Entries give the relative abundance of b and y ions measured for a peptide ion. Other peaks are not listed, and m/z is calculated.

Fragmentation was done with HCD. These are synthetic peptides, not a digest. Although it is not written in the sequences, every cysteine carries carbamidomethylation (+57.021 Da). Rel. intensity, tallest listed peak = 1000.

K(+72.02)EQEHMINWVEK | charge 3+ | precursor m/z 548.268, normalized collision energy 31
(147.113) 1000 (y1)
(276.155) 312 (y2)
(330.166) 214 (b2)
(338.177) 86 (y5++)
(362.667) 354 (b5++)
(375.224) 275 (y3)
(428.187) 60 (b6++)
(458.225) 106 (b3)
(460.239) 15 (y7++)
(528.768) 148 (y8++)
(541.750) 107 (b8++)
(587.267) 105 (b4)
(634.790) 125 (b9++)
(675.346) 353 (y5)
(721.840) 48 (y11++)
(724.326) 67 (b5)
(748.846) 55 (b11++)
(788.430) 267 (y6)
(855.367) 92 (b6)
(919.471) 335 (y7)
(968.451) 50 (b7)
(1056.530) 9 (y8)
(1082.494) 79 (b8)
(1185.572) 79 (y9)
(1268.573) 40 (b9)

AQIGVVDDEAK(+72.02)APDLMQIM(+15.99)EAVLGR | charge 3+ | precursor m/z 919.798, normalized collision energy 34
(175.119) 534 (y1)
(200.103) 47 (b2)
(232.140) 83 (y2)
(345.224) 31 (y3)
(515.330) 125 (y5)
(741.360) 156 (b14++)
(904.492) 578 (y8)
(1038.011) 224 (y18++)
(1157.551) 124 (b21++)
(1163.591) 1000 (y10)
(1194.593) 102 (y21++)
(1263.627) 45 (b23++)
(1276.675) 586 (y11)
(1279.646) 61 (y23++)

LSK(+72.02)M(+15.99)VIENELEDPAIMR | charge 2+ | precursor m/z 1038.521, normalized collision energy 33
(175.119) 238 (y1)
(201.123) 48 (b2)
(306.159) 86 (y2)
(401.239) 81 (b3)
(419.243) 38 (y3)
(548.275) 129 (b4)
(587.333) 1000 (y5)
(647.343) 59 (b5)
(702.360) 77 (y6)
(831.403) 68 (y7)
(944.487) 96 (y8)
(1073.530) 93 (y9)
(1187.573) 239 (y10)
(1245.640) 471 (b10)
(1316.615) 376 (y11)
(1429.699) 312 (y12)
(1528.768) 120 (y13)

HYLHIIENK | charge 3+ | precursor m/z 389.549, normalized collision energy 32
(131.081) 19 (y2++)
(147.113) 1000 (y1)
(261.156) 366 (y2)
(301.130) 45 (b2)
(308.687) 4 (y5++)
(332.682) 23 (b5++)
(377.216) 32 (y6++)
(414.214) 16 (b3)
(433.758) 19 (y7++)
(453.745) 17 (b7++)
(503.282) 66 (y4)
(515.290) 2 (y8++)
(551.273) 72 (b4)
(616.366) 11 (y5)
(664.357) 14 (b5)
(777.441) 8 (b6)

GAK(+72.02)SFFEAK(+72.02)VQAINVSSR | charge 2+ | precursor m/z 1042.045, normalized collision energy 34
(129.066) 66 (b2)
(175.119) 265 (y1)
(262.151) 66 (y2)
(329.182) 604 (b3)
(349.183) 418 (y3)
(416.214) 115 (b4)
(448.251) 184 (y4)
(562.294) 654 (y5)
(563.282) 88 (b5)
(675.378) 312 (y6)
(710.351) 36 (b6)
(746.416) 507 (y7)
(874.474) 859 (y8)
(910.430) 71 (b8)
(973.543) 936 (y9)
(1110.547) 34 (b9)
(1173.659) 711 (y10)
(1209.615) 35 (b10)
(1244.696) 1000 (y11)
(1373.738) 717 (y12)
(1520.807) 707 (y13)
(1521.795) 483 (b13)
(1667.875) 276 (y14)
(1754.907) 268 (y15)

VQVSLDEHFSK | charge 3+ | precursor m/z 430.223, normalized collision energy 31
(147.113) 352 (y1)
(228.134) 1000 (b2)
(234.145) 290 (y2)
(259.640) 25 (y4++)
(324.161) 79 (y5++)
(327.203) 52 (b3)
(381.213) 244 (y3)
(381.674) 64 (y6++)
(414.235) 9 (b4)
(438.217) 320 (y7++)
(481.733) 599 (y8++)
(518.272) 244 (y4)
(527.319) 11 (b5)
(528.261) 6 (b9++)
(531.267) 179 (y9++)
(595.296) 7 (y10++)
(647.315) 266 (y5)
(762.342) 762 (y6)
(875.426) 368 (y7)
(962.458) 758 (y8)
(1061.526) 6 (y9)

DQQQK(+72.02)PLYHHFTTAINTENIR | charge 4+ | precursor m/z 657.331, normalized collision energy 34
(175.119) 304 (y1)
(244.093) 369 (b2)
(288.203) 78 (y2)
(316.672) 56 (y5++)
(372.151) 152 (b3)
(402.246) 358 (y3)
(430.235) 28 (y7++)
(500.210) 151 (b4)
(531.289) 395 (y4)
(537.267) 18 (b8++)
(632.336) 645 (y5)
(640.336) 17 (y11++)
(674.326) 33 (b10++)
(700.326) 152 (b5)
(708.865) 40 (y12++)
(746.379) 1000 (y6)
(747.860) 30 (b11++)
(777.395) 27 (y13++)
(780.373) 23 (b19+++)
(798.384) 39 (b12++)
(848.908) 40 (b13++)
(858.926) 32 (y14++)
(859.463) 117 (y7)
(884.426) 116 (b14++)
(915.468) 30 (y15++)
(930.500) 46 (y8)
(940.968) 25 (b15++)
(963.995) 98 (y16++)
(1031.548) 57 (y9)
(1132.596) 64 (y10)
(1210.585) 20 (b9)
(1279.664) 63 (y11)
(1416.723) 32 (y12)

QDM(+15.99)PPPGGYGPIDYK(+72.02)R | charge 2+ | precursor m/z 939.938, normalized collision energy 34
(175.119) 624 (y1)
(244.093) 147 (b2)
(391.128) 259 (b3)
(538.298) 425 (y3)
(647.825) 298 (y11++)
(653.325) 120 (y4)
(696.351) 1000 (y12++)
(744.878) 481 (y13++)
(863.462) 115 (y6)
(920.484) 417 (y7)
(1140.568) 198 (y9)
(1197.590) 269 (y10)
(1294.643) 922 (y11)
(1391.695) 698 (y12)
(1488.748) 604 (y13)

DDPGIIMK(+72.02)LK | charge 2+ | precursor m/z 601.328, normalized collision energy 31
(147.113) 565 (y1)
(231.061) 37 (b2)
(260.197) 1000 (y2)
(328.114) 6 (b3)
(352.722) 5 (y5++)
(385.135) 64 (b4)
(460.313) 131 (y3)
(486.302) 441 (y8++)
(498.219) 36 (b5)
(591.353) 121 (y4)
(611.304) 38 (b6)
(704.438) 319 (y5)
(817.522) 55 (y6)
(874.543) 160 (y7)
(942.460) 27 (b8)
(971.596) 59 (y8)
(1055.544) 8 (b9)

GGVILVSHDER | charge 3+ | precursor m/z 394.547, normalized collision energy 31
(115.050) 170 (b2)
(175.119) 682 (y1)
(214.119) 332 (b3)
(278.627) 180 (y4++)
(304.162) 505 (y2)
(322.143) 552 (y5++)
(327.203) 65 (b4)
(371.678) 526 (y6++)
(419.188) 127 (y3)
(428.220) 819 (y7++)
(440.287) 7 (b5)
(484.762) 570 (y8++)
(534.296) 73 (y9++)
(556.247) 159 (y4)
(643.279) 1000 (y5)
(742.348) 681 (y6)
(855.432) 155 (y7)
(968.516) 6 (y8)